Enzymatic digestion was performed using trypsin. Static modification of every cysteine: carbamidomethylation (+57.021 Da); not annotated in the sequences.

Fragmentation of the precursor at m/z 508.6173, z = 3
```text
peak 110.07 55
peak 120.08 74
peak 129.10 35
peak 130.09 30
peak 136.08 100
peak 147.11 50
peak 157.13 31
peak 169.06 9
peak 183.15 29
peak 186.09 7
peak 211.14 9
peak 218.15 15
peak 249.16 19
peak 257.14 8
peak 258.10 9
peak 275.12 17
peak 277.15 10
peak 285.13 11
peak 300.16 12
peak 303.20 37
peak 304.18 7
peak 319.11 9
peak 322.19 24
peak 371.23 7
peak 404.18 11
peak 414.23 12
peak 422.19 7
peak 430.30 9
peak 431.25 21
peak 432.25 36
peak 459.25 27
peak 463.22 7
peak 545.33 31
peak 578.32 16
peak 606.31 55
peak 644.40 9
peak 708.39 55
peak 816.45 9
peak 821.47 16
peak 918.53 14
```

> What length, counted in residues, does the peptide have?
A total of 13 residues.

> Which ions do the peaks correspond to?
ion	m/z
immonium H	110.07
immonium F	120.08
y1-18	129.10
y1-17	130.09
immonium Y	136.08
y1	147.11
a2	157.13
int. PL-28	183.15
int. PL	211.14
int. LY-28	249.16
int. HF-28	257.14
int. HH	275.12
int. LY	277.15
int. HF	285.13
int. IEG	300.16
y3	303.20
b3-18	304.18
b3	322.19
y4-18	414.23
int. HHF	422.19
a4	431.25
y4	432.25
b4	459.25
int. YIEG	463.22
y5	545.33
a5	578.32
b5	606.31
y6	708.39
b7	816.45
y7	821.47
y8	918.53

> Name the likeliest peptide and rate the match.
ALHHFPLYIEGVK
Confidence in the match: 0.99